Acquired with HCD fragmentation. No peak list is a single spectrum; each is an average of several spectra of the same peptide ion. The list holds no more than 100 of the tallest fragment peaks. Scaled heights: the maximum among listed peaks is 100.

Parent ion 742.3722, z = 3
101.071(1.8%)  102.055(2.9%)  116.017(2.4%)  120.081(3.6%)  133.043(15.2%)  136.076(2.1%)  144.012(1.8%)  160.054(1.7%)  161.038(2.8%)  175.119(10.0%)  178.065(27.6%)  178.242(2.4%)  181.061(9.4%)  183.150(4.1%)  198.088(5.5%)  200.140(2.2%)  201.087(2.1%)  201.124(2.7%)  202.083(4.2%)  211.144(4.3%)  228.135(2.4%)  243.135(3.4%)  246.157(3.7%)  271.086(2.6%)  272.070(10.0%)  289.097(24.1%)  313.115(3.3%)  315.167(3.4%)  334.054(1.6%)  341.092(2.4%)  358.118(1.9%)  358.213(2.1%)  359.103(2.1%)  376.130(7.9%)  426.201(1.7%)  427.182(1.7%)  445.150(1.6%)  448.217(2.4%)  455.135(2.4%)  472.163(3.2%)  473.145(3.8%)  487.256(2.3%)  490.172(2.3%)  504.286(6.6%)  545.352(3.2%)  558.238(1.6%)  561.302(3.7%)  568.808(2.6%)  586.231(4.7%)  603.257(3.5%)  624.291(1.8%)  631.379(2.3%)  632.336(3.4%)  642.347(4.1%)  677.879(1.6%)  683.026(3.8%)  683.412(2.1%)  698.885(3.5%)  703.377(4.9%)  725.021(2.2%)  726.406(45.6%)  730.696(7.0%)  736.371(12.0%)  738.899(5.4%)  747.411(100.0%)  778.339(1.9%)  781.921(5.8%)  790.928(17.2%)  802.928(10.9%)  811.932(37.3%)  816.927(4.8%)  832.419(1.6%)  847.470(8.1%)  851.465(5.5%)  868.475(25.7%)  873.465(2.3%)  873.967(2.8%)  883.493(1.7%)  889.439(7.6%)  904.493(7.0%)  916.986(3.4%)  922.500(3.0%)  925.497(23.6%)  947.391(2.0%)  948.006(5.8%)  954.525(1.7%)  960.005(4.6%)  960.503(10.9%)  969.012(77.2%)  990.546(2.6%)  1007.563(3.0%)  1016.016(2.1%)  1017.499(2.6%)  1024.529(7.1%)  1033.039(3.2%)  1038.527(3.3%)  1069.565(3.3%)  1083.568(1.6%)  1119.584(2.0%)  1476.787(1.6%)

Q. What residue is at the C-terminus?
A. That is arginine (R).

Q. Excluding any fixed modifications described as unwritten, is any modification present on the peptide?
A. Yes. To be listed: carbamidomethylation on C1.

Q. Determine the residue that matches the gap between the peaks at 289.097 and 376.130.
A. The residue mass of serine (S) is 87.032, which matches the gap of 87.033.

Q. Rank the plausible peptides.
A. C(cam)QSNLEPLFEGYIETLRR, probability 99%

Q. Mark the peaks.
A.
m/z 175.119: y1
m/z 545.352: y4
m/z 1007.563: y8
m/z 504.286: y8(2+)
m/z 568.808: y9(2+)
m/z 642.347: y10(2+)
m/z 698.885: y11(2+)
m/z 747.411: y12(2+)
m/z 811.932: y13(2+)
m/z 868.475: y14(2+)
m/z 925.497: y15(2+)
m/z 969.012: y16(2+)
m/z 1033.039: y17(2+)
m/z 289.097: b2
m/z 376.130: b3
m/z 490.172: b4
m/z 603.257: b5
m/z 990.546: y8-NH3
m/z 1119.584: y9-NH3
m/z 1476.787: y12-NH3
m/z 738.899: y12-NH3(2+)
m/z 802.928: y13-H2O(2+)
m/z 916.986: y15-NH3(2+)
m/z 960.005: y16-H2O(2+)
m/z 960.503: y16-NH3(2+)
m/z 1024.529: y17-NH3(2+)
m/z 271.086: b2-H2O
m/z 272.070: b2-NH3
m/z 358.118: b3-H2O
m/z 359.103: b3-NH3
m/z 472.163: b4-H2O
m/z 473.145: b4-NH3
m/z 586.231: b5-NH3
m/z 133.043: a1
m/z 736.371: precursor-H2O(3+)
m/z 183.150: internal-PL-CO
m/z 200.140: internal-NL-CO
m/z 202.083: internal-SN
m/z 211.144: internal-PL
m/z 228.135: internal-NL
m/z 243.135: internal-LE
m/z 315.167: internal-SNL
m/z 358.213: internal-PLF
m/z 487.256: internal-EPLF
m/z 101.071: immonium Q
m/z 102.055: immonium E
m/z 120.081: immonium F
m/z 136.076: immonium Y